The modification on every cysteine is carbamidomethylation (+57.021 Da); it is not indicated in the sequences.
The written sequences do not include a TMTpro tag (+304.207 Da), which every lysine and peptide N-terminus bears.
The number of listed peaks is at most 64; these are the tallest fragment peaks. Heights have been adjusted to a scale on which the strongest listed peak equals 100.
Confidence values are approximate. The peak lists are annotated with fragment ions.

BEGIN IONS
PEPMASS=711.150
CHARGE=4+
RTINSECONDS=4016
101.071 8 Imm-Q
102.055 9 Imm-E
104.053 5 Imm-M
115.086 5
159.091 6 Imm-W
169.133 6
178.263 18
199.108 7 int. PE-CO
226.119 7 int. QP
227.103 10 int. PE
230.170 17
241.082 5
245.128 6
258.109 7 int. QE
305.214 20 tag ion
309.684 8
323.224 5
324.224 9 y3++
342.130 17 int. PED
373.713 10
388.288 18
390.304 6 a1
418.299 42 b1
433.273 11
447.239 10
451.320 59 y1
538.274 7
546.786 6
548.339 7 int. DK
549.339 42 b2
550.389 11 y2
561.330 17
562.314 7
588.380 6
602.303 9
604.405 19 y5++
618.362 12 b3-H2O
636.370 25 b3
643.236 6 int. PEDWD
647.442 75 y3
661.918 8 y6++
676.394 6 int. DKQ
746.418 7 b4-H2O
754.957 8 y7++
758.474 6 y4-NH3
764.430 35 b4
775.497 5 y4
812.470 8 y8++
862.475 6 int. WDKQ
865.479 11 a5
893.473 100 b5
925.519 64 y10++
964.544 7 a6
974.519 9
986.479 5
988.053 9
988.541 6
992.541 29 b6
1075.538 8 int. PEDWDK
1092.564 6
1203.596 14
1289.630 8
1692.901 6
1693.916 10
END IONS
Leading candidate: LMSQEVPEDWDKQPVK
Match probability: 99%
Modifications: only the fixed ones | Chemical formula: C109[13C]21H208N24[15N]6O37S | Share of listed intensity explained: 75% | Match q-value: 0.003 | From protein: Protein disulfide-isomerase (P4hb, P09103) | Location: 357-372 | Species: Mus musculus | Neutral mass: 2840.571 Da | Termini: one end was not made by the enzyme | Residues the ladder does not order: P7-E8

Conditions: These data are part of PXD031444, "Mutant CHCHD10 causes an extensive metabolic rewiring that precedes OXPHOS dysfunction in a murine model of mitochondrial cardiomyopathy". organism=Mus musculus. Sample conditions: material: heart. Enzyme used for proteolysis: trypsin. How were the spectra acquired? On Orbitrap Fusion Lumos, using HCD.